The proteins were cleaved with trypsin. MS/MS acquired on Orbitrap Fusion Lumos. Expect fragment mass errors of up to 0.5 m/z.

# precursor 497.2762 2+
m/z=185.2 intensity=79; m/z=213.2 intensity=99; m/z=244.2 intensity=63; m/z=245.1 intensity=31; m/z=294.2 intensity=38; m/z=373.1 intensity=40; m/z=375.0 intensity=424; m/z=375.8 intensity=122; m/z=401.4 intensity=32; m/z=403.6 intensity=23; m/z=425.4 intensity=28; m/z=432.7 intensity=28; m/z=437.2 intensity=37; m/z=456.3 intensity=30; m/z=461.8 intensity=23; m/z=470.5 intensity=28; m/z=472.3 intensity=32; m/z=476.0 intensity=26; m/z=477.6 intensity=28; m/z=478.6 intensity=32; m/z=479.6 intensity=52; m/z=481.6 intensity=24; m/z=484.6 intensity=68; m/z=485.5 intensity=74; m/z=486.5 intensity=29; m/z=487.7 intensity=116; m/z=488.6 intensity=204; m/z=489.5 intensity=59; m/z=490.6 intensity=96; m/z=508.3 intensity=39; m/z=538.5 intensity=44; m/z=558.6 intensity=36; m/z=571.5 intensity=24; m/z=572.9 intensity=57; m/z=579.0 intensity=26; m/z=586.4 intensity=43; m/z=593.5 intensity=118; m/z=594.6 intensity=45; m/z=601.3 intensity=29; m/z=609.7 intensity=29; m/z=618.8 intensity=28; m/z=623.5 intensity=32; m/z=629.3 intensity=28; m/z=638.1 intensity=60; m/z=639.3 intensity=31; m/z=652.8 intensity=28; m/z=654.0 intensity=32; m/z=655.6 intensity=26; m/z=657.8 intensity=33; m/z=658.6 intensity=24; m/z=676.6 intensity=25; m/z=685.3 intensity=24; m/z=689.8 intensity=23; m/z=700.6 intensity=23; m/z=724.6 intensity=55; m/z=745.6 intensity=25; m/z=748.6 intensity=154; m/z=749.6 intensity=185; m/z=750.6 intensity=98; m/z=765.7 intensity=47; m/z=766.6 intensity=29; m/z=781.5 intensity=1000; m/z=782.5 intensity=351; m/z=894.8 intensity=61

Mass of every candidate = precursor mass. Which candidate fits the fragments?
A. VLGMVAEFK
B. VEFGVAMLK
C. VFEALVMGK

It is A, VLGMVAEFK. Series b and y, matched ions: 9 for A, 6 for B and 3 for C.

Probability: 0.98
Assignments: 294.2 -> y2; 593.5 -> y5; 724.6 -> y6; 781.5 -> y7; 213.2 -> b2; 401.4 -> b4; 571.5 -> b6; 700.6 -> b7; 488.6 -> precursor-H2O++; 594.6 -> y5 M+1; 782.5 -> y7 M+1